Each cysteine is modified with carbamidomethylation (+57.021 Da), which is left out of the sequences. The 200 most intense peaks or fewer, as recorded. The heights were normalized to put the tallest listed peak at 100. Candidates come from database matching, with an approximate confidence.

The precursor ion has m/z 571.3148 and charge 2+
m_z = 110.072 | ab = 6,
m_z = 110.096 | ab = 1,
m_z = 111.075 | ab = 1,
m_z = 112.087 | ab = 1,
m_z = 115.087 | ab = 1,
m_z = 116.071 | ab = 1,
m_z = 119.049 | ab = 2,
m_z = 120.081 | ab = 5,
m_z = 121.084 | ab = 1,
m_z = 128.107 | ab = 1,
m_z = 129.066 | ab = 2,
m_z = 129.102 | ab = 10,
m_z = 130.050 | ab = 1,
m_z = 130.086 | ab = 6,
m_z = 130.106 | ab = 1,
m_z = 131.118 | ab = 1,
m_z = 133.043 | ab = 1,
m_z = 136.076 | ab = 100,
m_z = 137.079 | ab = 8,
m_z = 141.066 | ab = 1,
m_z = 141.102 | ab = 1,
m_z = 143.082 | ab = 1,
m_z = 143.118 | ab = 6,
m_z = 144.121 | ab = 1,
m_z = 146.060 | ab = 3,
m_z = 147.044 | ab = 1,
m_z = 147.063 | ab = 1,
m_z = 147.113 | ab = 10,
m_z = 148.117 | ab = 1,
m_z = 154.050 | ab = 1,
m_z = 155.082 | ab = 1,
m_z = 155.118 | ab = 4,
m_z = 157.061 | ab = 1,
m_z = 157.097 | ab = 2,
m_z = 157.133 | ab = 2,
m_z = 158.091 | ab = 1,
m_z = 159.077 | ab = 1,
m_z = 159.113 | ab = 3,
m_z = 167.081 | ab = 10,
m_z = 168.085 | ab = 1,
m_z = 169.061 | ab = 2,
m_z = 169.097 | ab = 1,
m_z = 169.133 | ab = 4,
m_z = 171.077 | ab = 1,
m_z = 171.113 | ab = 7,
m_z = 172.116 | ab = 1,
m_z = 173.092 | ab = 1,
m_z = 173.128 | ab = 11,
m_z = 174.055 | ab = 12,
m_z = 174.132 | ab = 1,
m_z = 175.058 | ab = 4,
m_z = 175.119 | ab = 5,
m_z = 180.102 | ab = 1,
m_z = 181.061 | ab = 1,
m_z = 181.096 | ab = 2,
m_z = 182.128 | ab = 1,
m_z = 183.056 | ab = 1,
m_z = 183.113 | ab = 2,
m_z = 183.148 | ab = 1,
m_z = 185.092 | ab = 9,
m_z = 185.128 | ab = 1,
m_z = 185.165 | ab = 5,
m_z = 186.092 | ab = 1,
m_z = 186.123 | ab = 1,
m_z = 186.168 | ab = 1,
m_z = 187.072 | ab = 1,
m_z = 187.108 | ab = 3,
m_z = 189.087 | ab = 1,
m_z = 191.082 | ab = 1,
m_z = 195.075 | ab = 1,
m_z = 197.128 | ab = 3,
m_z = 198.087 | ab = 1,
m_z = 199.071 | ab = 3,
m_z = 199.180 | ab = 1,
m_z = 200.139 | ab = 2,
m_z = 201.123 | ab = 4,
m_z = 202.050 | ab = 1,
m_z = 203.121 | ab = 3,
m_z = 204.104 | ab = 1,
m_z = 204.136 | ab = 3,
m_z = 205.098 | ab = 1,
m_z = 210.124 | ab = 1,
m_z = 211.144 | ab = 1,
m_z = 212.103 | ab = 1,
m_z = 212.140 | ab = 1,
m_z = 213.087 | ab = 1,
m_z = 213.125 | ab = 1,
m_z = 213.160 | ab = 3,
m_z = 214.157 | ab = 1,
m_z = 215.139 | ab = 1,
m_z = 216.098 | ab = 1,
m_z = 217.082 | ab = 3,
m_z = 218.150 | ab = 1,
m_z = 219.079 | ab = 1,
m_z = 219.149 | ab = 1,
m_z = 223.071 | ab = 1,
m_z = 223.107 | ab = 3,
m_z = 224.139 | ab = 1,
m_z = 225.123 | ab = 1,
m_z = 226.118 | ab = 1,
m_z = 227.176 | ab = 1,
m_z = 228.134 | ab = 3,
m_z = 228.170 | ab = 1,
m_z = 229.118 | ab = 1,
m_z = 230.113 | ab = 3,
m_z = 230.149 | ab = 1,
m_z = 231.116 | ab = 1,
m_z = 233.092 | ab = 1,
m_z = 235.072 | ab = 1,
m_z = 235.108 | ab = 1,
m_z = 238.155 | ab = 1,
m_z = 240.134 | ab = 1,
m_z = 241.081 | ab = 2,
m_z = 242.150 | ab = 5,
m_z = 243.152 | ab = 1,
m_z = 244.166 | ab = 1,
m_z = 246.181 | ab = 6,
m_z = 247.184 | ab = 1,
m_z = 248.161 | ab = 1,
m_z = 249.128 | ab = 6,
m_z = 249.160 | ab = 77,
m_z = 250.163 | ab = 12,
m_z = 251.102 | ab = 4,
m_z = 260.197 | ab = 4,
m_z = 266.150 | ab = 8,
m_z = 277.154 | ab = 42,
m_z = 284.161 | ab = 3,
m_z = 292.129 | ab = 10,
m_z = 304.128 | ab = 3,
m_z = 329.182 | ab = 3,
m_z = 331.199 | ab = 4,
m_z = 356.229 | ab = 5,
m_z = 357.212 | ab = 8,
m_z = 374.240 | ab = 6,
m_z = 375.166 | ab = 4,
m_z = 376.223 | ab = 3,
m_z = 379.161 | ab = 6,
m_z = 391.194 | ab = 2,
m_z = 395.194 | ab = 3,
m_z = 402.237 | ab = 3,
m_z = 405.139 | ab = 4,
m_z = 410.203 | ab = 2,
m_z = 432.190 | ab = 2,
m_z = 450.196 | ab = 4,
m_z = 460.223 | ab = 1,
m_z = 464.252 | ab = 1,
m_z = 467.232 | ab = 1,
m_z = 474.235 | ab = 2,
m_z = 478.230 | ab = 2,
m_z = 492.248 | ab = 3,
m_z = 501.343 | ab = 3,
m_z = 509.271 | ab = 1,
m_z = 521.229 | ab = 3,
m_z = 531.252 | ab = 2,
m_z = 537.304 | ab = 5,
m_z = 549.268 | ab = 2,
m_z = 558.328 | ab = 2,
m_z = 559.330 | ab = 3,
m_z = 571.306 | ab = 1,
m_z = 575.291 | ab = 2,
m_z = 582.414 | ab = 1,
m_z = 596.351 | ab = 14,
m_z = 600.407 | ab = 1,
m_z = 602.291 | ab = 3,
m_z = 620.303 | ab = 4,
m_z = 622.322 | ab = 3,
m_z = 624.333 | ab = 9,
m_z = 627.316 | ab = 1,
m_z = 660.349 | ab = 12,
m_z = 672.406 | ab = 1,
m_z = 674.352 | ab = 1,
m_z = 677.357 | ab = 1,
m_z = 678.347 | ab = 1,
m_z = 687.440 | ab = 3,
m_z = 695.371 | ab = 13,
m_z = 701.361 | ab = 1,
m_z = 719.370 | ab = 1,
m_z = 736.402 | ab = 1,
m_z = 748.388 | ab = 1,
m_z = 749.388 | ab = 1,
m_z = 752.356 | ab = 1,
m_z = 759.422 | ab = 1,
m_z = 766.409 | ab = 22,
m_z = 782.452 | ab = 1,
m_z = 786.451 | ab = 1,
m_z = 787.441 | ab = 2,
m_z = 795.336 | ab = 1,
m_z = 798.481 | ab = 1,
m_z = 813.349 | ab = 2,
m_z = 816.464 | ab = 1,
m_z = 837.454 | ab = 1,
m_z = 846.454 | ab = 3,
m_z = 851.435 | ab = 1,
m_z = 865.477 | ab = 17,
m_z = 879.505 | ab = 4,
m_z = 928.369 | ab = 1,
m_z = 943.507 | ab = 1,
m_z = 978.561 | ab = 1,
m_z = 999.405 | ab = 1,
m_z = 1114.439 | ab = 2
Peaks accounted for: 147.11 is y1+; 246.18 is y2+; 374.24 is y3+; 537.30 is y4+; 624.33 is y5+; 695.37 is y6+; 766.41 is y7+; 865.48 is y8+; 978.56 is y9+; 277.15 is b2+; 376.22 is b3+; 129.10 is y1-H2O+; 130.09 is y1-NH3+; 228.17 is y2-H2O+; 356.23 is y3-H2O+; 357.21 is y3-NH3+; 677.36 is y6-H2O+; 678.35 is y6-NH3+; 749.39 is y7-NH3+; 249.16 is a2+; 115.09 is AA-CO internal; 141.07 is AS-H2O internal; 143.08 is AA internal; 143.12 is VA-CO internal; 159.08 is AS internal; 171.11 is VA internal; 185.17 is LV-CO internal; 200.14 is QV-CO internal; 212.10 is AAS-H2O internal; 213.16 is LV internal; 223.11 is SY-CO internal; 228.13 is QV internal; 230.11 is AAS internal; 233.09 is SY-H2O internal; 242.15 is VAA internal; 251.10 is SY internal; 292.13 is YQ internal; 329.18 is VAAS internal; 379.16 is SYQ internal; 391.19 is YQV internal; 450.20 is ASYQ internal; 478.23 is SYQV internal; 136.08 is imm Y; 130.11 is y1-H2O+ isotope; 137.08 is imm Y isotope; 144.12 is VA-CO internal isotope; 148.12 is y1+ isotope; 172.12 is VA internal isotope; 186.17 is LV-CO internal isotope; 231.12 is AAS internal isotope; 243.15 is VAA internal isotope; 247.18 is y2+ isotope; 250.16 is a2+ isotope
Peptide matches:
1) YLVAASYQVK 99%
Modifications: none; Monoisotopic mass: 1140.6179 Da; Intensity explained: 60%; Backbone bonds with an ion: 9 of 9; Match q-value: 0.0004; Neutral mass: 1140.615 Da

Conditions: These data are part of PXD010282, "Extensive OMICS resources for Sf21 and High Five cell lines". Species listed for the study: Spodoptera frugiperda and Trichoplusia ni. Sample conditions: strain: Sf21; material: cells; extract: tryptic peptides, high pH reversed-phase prefractionated; method: MaxQuant Andromeda peak list, HCD FTMS. Protease used: trypsin. The software merged each recognised isotope cluster into one peak at charge 1.